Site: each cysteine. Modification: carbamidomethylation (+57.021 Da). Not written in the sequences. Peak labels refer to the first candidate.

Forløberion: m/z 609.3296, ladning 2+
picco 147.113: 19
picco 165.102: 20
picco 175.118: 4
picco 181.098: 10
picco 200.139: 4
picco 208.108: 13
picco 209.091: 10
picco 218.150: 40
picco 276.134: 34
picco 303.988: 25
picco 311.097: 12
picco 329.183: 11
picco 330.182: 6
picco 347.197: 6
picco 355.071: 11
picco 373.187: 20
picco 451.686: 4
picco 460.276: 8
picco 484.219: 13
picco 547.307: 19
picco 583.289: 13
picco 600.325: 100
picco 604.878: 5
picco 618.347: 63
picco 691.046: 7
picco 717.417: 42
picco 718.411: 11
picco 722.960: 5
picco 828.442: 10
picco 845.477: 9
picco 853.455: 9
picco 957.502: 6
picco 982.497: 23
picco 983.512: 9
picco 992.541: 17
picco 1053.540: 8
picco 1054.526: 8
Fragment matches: 147.113 y1 +K | 218.150 y2 +A | 347.197 y3 +E | 460.276 y4 +L | 547.307 y5 +S | 618.347 y6 +A | 717.417 y7 +V | 845.477 y8 +Q | 992.541 y9 +F | 373.187 b3 +QPF | 200.139 y2-H2O | 329.183 y3-H2O | 828.442 y8-NH3 | 208.108 b2-H2O | 209.091 b2-NH3 | 484.219 b4-NH3 | 583.289 b5-NH3 | 853.455 b8-H2O | 982.497 b9-H2O | 1053.540 b10-H2O | 1054.526 b10-NH3 | 276.134 int. FQ
Putative peptide: QPFQVASLEAK, probability 99%
Calculated mass: 1216.6452 Da
Error: -0.4 ppm
Bonds covered: 9 of 10
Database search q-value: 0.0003
Species: Danio rerio

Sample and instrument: The sample was obtained from Danio rerio. Sample conditions: material: photoreceptor outer segments (retina); genotype: wild type sibling; time: adult, 5 months; extract: sucrose gradient enriched outer segments. Digestion enzyme: trypsin. Which instrument and fragmentation? Q Exactive HF and HCD.